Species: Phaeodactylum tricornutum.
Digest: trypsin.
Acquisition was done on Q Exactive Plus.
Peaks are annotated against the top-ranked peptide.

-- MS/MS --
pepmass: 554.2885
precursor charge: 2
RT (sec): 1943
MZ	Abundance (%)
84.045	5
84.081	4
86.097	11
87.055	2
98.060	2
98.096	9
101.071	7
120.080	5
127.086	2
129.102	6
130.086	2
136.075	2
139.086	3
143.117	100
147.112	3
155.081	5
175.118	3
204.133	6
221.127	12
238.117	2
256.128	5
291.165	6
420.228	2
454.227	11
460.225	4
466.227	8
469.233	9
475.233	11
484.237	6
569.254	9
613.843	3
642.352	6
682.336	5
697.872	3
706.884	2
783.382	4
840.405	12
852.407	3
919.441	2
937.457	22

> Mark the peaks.
imm. K-NH3 84.081
imm. L/I 86.097
internal PG-CO 127.086
y1-H2O 129.102
y1-NH3 130.086
imm. Y 136.075
a1 143.117
y1 147.112
internal PG 155.081
y2 204.133
internal PGT-H2O 238.117
internal PGT 256.128
y3 291.165
y4 454.227
y9-H2O 2+ 460.225
y9 2+ 469.233
internal PGTID 484.237
y5 569.254
y6 682.336
y7 783.382
y8 840.405
y9-H2O 919.441
y9 937.457

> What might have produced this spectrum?
1. [Carbamidomethyl]-LPGTIDYSGK	90%

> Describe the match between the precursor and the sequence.
Calculation gives m/z 554.2877, hence an error of +1.5 ppm.

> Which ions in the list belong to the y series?
y1, y2, y3, y4, y5, y6, y7, y8 and y9.

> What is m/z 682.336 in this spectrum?
m/z 682.336 is labelled y6, which refers to the last 6 residues (IDYSGK), charge 1+.

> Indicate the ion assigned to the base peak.
The signal at m/z 143.117 corresponds to a1, namely the first residue (L), charge 1+, minus CO.